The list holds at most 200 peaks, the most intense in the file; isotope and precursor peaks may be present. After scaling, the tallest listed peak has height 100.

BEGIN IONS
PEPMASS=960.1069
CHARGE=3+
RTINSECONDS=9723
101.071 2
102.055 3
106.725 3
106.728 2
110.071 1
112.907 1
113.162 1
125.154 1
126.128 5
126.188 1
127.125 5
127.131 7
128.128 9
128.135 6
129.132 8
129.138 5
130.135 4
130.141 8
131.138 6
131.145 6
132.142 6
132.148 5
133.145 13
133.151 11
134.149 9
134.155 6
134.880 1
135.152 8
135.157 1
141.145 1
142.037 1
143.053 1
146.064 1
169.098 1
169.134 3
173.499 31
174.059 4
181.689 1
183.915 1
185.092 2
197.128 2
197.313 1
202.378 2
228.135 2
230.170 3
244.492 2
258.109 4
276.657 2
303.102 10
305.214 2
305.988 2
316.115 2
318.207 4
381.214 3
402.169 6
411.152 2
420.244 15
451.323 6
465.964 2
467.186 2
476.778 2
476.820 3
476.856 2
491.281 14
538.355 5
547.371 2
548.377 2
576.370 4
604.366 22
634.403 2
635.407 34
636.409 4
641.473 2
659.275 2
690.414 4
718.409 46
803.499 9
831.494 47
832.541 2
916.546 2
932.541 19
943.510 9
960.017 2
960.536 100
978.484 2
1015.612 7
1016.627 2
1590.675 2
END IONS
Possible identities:
1) [+42.0106]-MEVQESGC[+57.0215]DPSESGAQEPSPVPSK[+304.2071] 90%
PTMs: acetylation on the N-terminus, carbamidomethylation on C8 and a TMTpro tag on K24
Elemental formula: C112[13C]7H189N29[15N]2O47S2
Theoretical neutral mass: 2877.2969 Da
Mass error: +0.7 ppm
Matched intensity: 36%
Backbone bonds with an ion: 8 of 23
From protein: Replication factor C subunit 2 (Rfc2, Q9WUK4)
Location: 1-24
Order not fixed by the main ion series: Q4-E5, S6-E17, P18-V21
Peak annotations: [(101.071, "immonium Q"), (102.055, "immonium E"), (126.128, "reporter ion"), (127.125, "reporter ion"), (127.131, "reporter ion"), (128.128, "reporter ion"), (128.135, "reporter ion"), (129.132, "reporter ion"), (129.138, "reporter ion"), (130.135, "reporter ion"), (130.141, "reporter ion"), (131.138, "reporter ion"), (131.145, "reporter ion"), (132.142, "reporter ion"), (132.148, "reporter ion"), (133.145, "reporter ion"), (133.151, "reporter ion"), (134.149, "reporter ion"), (134.155, "reporter ion"), (135.152, "reporter ion"), (135.157, "reporter ion"), (146.064, "a1"), (174.059, "b1"), (303.102, "b2"), (305.214, "whole tag"), (318.207, "y3^2"), (381.214, "internal PSPV"), (402.169, "b3"), (451.323, "y1"), (538.355, "y2"), (635.407, "y3"), (636.409, "y3 13C"), (659.275, "b5"), (1015.612, "y7")]

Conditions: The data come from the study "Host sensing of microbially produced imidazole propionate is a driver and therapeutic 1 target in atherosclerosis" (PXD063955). The sample is from Mus musculus. The protease here was trypsin. Acquired on Orbitrap Fusion with HCD.